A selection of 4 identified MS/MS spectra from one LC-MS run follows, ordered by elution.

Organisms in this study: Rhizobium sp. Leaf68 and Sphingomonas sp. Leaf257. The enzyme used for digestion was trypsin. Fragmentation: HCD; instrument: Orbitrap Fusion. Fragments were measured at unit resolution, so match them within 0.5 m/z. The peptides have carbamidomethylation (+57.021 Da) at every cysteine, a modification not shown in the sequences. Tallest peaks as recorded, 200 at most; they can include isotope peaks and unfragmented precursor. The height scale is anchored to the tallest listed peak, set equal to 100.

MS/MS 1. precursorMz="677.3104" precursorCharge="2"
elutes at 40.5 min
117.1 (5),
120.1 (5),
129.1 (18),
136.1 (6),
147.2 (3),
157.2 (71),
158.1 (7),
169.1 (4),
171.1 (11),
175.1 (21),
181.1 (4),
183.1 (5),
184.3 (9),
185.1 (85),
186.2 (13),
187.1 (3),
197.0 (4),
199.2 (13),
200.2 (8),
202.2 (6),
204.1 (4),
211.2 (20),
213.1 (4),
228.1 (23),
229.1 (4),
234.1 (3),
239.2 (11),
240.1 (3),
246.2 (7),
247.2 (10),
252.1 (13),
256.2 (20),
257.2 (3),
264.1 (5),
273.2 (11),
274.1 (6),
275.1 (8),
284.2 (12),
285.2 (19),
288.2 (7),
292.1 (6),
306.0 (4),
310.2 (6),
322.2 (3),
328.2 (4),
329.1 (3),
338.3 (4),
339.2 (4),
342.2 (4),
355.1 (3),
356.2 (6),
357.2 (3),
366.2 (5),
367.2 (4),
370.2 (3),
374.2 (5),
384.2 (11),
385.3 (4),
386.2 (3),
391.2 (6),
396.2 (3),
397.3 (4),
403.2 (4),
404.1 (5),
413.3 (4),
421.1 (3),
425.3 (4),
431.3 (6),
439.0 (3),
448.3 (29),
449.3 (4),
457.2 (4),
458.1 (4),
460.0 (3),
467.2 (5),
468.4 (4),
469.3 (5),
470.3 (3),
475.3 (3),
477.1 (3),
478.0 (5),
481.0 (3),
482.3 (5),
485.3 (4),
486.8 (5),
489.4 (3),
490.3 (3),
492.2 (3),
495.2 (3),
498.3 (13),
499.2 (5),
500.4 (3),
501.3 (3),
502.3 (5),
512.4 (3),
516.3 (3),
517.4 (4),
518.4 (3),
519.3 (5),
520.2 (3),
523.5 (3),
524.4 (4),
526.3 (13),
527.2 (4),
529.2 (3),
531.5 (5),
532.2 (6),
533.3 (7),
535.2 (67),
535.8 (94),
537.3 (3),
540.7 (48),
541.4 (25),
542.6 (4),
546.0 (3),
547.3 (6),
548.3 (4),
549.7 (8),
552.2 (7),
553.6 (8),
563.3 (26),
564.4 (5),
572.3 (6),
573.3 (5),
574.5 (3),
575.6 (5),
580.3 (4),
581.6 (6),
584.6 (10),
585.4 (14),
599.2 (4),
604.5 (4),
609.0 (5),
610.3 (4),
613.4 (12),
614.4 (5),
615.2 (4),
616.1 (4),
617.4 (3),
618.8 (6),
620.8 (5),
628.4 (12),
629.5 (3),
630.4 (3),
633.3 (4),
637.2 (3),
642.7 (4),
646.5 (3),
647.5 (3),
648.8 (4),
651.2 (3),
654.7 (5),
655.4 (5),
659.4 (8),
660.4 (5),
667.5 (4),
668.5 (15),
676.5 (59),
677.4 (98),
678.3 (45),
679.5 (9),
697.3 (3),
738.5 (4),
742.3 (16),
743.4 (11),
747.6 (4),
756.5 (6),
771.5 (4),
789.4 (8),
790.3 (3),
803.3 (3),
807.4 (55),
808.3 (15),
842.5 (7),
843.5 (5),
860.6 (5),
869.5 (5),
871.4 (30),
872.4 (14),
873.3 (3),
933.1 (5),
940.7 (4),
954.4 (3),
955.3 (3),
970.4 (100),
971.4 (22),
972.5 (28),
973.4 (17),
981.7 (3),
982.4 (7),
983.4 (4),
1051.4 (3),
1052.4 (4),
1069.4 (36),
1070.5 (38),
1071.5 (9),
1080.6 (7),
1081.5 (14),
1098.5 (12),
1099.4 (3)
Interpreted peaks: 175.1 = y1 +R, 338.3 = y2 +Y, 498.3 = y3 +C, 613.4 = y4 +D, 742.3 = y5 +E, 871.4 = y6 +E, 972.5 = y7 +T, 1069.4 = y8 +P, 535.2 = y8++, 185.1 = b2 +AI, 284.2 = b3 +V, 482.3 = b5 +PT, 954.4 = y7-H2O, 1051.4 = y8-H2O, 256.2 = a3, 157.2 = a2 or y1-H2O, 136.1 = imm. Y, 499.2 = y3 M+1, 614.4 = y4 M+1, 872.4 = y6 M+1, 973.4 = y7 M+1
Possible identities: {"AIVPTEEDCYR via the M+1 peak": "99%"}
Bonds covered: 9 of 10 | Order not fixed by the main ion series: A1-I2

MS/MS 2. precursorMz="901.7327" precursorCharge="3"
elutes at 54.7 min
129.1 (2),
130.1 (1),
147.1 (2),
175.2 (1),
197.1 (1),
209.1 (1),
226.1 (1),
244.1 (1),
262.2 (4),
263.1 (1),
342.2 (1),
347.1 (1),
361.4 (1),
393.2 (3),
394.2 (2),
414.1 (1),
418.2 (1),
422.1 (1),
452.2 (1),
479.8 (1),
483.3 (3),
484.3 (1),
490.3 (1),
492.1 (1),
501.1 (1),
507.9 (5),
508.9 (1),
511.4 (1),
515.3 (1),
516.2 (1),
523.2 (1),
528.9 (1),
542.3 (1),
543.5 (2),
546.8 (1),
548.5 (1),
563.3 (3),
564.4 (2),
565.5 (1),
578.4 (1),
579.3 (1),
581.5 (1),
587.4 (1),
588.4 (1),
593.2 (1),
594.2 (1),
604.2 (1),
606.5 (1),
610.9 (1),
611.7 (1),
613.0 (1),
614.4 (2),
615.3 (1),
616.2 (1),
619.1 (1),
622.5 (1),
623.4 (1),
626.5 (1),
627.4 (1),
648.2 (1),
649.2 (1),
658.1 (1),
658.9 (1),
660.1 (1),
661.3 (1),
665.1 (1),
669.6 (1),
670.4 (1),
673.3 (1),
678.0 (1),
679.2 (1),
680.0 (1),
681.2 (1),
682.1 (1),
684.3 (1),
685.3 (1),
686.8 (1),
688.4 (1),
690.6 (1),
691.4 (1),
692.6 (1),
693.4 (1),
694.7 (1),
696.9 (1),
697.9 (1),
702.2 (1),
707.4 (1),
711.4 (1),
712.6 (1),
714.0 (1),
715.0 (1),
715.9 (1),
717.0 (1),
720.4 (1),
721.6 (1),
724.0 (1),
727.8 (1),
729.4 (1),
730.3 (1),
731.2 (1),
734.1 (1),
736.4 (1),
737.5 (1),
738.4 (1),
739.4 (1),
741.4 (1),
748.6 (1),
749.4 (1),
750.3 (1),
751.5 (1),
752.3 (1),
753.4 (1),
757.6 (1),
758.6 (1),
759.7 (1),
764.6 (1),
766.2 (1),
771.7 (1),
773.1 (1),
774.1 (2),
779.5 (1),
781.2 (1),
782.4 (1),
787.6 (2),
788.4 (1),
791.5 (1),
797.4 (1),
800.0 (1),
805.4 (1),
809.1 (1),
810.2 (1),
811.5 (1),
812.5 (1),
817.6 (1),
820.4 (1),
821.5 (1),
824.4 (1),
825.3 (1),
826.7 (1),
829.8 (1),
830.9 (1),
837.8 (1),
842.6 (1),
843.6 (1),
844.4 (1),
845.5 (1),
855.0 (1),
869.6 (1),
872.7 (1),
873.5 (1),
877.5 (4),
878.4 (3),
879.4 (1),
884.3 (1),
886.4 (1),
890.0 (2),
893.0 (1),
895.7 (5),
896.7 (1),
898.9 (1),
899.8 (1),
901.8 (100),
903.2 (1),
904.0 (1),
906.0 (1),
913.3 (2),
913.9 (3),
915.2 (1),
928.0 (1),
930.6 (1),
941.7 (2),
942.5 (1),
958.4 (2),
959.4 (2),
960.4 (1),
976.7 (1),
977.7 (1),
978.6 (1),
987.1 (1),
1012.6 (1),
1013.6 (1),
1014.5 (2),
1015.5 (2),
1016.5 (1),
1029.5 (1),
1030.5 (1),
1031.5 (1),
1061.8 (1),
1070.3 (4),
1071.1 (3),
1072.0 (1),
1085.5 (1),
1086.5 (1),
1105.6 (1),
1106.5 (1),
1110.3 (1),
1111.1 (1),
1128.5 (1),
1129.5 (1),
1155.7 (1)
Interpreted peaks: 147.1 = y1 +K, 262.2 = y2 +D, 393.2 = y3 +M, 563.3 = y5 +AV, 749.4 = y7 +AD, 820.4 = y8 +A, 877.5 = y9 +G, 1014.5 = y10 +H, 507.9 = y10++, 1085.5 = y11 +A, 543.5 = y11++, 614.4 = y13++ +AA, 787.6 = y16++ +GCE, 483.3 = b5, 730.3 = b7 +SC, 958.4 = b9 +ID, 1029.5 = b10 +A, 1128.5 = b11 +V, 673.3 = b13++ +GC, 913.3 = b18++, 941.7 = b19++ +G, 1070.3 = b22++ +AAD, 1105.6 = b23++ +A, 129.1 = y1-H2O, 825.3 = b8-H2O, 484.3 = b5 M+1, 1030.5 = b10 M+1, 1129.5 = b11 M+1
Possible identities: {"GRGPDSCIDAVGCEAAAHGAADAVMDK via the M+2 peak": "99%"}
Bonds covered: 17 of 26 | Order not fixed by the main ion series: G1-D5, S6-C7, I8-D9, G12-C13, A21-D22

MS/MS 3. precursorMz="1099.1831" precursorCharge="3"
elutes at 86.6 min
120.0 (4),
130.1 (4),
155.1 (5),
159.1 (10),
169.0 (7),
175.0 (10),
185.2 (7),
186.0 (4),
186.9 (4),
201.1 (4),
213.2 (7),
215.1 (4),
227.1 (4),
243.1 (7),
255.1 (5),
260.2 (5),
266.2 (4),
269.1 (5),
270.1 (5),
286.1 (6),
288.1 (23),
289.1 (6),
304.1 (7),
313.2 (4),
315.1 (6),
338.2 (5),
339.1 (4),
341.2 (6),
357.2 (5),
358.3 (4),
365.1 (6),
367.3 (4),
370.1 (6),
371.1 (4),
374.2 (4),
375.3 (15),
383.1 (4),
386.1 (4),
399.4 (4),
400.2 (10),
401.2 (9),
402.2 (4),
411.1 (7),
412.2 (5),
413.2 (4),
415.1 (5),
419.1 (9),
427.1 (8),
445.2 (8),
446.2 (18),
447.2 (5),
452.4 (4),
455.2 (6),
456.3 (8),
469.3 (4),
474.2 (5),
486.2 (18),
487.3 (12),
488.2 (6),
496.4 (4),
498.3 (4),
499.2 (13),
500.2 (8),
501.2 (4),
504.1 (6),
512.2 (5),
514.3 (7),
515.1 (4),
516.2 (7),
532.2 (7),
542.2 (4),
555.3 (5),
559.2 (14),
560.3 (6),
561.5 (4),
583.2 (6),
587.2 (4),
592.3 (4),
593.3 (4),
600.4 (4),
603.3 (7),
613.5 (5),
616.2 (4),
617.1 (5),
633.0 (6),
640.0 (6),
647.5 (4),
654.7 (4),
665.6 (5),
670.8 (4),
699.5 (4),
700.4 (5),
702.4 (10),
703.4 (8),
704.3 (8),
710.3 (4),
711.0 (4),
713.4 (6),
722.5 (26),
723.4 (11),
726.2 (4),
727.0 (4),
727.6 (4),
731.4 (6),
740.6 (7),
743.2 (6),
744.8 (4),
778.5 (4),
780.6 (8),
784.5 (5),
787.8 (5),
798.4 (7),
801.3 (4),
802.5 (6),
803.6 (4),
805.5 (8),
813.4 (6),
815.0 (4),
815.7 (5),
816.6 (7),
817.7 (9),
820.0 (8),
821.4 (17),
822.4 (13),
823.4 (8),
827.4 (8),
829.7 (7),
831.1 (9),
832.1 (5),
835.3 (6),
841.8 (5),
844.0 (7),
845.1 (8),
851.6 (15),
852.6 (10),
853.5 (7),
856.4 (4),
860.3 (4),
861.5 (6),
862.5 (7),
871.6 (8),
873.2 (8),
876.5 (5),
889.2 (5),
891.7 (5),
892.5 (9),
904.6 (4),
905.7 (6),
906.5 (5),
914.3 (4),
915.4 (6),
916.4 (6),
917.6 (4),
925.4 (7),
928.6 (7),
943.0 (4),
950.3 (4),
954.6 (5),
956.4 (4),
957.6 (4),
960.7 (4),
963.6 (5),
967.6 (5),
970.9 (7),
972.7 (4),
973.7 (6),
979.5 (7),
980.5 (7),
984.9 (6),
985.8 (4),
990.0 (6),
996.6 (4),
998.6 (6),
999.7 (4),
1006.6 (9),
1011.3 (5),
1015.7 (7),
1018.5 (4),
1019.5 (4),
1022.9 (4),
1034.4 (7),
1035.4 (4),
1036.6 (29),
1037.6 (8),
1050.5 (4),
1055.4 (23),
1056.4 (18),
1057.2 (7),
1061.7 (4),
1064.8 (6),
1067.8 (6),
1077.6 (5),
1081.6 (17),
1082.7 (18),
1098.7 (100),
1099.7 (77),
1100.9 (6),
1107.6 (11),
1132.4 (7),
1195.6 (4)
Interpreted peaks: 175.0 = y1 +R, 375.3 = y3 +AE, 446.2 = y4 +A, 559.2 = y5 +L, 722.5 = y6 +Y, 821.4 = y7 +V, 892.5 = y8 +A, 979.5 = y9 +S, 1036.6 = y10 +G, 1107.6 = y11 +A, 862.5 = y18++, 998.6 = y22++, 1082.7 = y24++ +PA, 201.1 = b2 +VT, 419.1 = b4 +MS, 704.3 = b7 +LGD, 1034.4 = b10 +TND, 1015.7 = b22++, 1006.6 = b22-H2O++, 159.1 = imm. W, 447.2 = y4 M+1, 560.3 = y5 M+1, 723.4 = y6 M+1, 1035.4 = b10 M+1, 1037.6 = y10 M+1
Possible identities: {"VTMSLGDTNDPPAAGSGGSWGAASAGSAVYLAAER via the M+1 peak": "98%"}
Bonds covered: 18 of 34 | Order not fixed by the main ion series: V1-T2, M3-S4, L5-D7, T8-D10, P12-A13, A14-G17, G18-A22, A23-S24, A33-E34

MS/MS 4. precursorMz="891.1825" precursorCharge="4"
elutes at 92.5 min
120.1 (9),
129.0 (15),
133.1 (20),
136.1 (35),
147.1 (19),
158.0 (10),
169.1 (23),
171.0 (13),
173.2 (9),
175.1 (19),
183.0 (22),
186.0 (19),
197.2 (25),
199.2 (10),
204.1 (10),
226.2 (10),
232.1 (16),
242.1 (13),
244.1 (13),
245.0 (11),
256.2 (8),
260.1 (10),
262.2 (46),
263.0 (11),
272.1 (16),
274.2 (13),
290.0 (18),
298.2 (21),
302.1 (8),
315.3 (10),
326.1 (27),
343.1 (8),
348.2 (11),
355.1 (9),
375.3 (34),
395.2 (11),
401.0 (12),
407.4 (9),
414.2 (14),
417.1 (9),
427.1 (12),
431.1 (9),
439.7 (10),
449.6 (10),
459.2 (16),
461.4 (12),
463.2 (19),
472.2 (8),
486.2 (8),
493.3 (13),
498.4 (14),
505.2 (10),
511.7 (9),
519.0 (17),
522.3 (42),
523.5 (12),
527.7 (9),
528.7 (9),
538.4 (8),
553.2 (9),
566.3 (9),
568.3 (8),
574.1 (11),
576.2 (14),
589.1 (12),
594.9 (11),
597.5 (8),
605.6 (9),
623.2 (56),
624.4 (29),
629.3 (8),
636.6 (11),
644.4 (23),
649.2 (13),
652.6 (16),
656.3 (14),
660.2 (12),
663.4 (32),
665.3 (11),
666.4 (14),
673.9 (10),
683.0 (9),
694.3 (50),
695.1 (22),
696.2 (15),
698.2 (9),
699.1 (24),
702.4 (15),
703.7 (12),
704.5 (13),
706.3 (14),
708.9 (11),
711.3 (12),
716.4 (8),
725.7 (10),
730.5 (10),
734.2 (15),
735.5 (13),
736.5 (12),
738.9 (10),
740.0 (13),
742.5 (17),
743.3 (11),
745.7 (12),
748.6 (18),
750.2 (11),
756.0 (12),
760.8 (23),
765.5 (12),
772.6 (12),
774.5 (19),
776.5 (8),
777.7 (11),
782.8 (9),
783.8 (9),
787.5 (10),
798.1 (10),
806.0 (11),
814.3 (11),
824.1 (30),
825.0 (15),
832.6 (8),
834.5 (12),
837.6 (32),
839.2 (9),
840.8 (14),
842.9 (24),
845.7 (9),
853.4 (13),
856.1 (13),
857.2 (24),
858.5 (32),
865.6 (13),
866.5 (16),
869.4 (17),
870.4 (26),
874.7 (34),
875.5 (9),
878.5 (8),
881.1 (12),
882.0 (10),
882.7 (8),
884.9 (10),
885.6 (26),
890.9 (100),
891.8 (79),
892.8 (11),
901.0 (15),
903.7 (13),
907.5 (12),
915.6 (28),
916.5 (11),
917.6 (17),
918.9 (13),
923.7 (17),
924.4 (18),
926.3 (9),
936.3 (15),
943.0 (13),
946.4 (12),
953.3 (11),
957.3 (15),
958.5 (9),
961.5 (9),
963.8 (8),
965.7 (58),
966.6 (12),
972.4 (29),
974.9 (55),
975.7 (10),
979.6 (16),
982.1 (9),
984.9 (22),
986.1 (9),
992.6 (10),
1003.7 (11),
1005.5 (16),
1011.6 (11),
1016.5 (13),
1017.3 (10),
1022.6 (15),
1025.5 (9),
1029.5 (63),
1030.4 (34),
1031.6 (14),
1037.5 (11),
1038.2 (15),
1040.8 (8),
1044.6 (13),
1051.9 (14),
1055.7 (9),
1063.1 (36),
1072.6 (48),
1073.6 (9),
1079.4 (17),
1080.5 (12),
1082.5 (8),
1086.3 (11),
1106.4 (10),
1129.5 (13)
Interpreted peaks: 175.1 = y1 +R, 262.2 = y2 +S, 375.3 = y3 +I, 522.3 = y4 +F, 623.2 = y5 +T, 694.3 = y6 +A, 972.4 = y8 +DY, 1029.5 = y9 +G, 907.5 = y16++, 298.2 = b3 +EAP, 355.1 = b4 +G, 874.7 = b16++, 974.9 = b18++ +VT, 1072.6 = b20++ +PV, 1063.1 = b29+++, 183.0 = b2-H2O, 120.1 = imm. F, 136.1 = imm. Y, 523.5 = y4 M+1, 624.4 = y5 M+1, 1030.4 = y9 M+1
Possible identities: {"EAPGVM[Oxidation]LIDKREDGGYVTPVECVGDYATFISR via the M+1 peak": "95%"}
Bonds covered: 13 of 31 | Order not fixed by the main ion series: E1-P3, V5-Y16, V17-T18, P19-V20, E21-V23, D25-Y26